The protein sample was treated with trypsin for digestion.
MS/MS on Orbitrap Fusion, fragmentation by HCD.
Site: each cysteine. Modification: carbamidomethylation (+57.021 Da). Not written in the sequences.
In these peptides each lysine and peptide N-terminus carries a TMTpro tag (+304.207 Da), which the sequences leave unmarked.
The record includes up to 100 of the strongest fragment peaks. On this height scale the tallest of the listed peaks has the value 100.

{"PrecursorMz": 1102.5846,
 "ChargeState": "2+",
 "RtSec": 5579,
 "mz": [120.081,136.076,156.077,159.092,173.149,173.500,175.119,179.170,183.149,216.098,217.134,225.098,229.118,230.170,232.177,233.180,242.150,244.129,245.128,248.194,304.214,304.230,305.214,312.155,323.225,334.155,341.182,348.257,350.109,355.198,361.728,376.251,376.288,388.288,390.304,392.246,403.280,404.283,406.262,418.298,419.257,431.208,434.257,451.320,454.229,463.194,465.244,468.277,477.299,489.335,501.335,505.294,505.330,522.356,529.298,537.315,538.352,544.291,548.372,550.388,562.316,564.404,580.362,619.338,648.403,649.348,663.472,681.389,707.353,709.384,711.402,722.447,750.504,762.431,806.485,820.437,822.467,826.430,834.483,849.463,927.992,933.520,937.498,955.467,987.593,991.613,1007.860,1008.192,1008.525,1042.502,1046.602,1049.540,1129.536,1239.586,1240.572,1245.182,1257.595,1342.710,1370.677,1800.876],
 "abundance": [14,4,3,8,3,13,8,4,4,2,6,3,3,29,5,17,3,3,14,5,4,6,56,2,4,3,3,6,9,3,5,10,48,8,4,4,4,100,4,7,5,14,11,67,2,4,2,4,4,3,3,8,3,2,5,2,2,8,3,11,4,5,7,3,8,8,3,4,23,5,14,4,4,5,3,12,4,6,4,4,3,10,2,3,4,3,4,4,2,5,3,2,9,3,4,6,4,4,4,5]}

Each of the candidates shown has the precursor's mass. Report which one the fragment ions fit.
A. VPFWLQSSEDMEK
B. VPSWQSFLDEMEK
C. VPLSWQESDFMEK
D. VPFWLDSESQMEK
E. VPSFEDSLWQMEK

A fits best.

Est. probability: 99%
Peak labels:
404.283: b1
451.320: y1
305.214: intact tag
376.288: a1
711.402: y3
120.081: F immonium
431.208: internal-PFW
1129.536: y7
159.092: W immonium
648.403: b3
544.291: internal-PFWL
580.362: y2
826.430: y4
1042.502: y6
1800.876: y12
1257.595: y8
834.483: b4
1370.677: y9
1240.572: y8-NH3
1239.586: y8-H2O
501.335: b2
955.467: y5
806.485: a4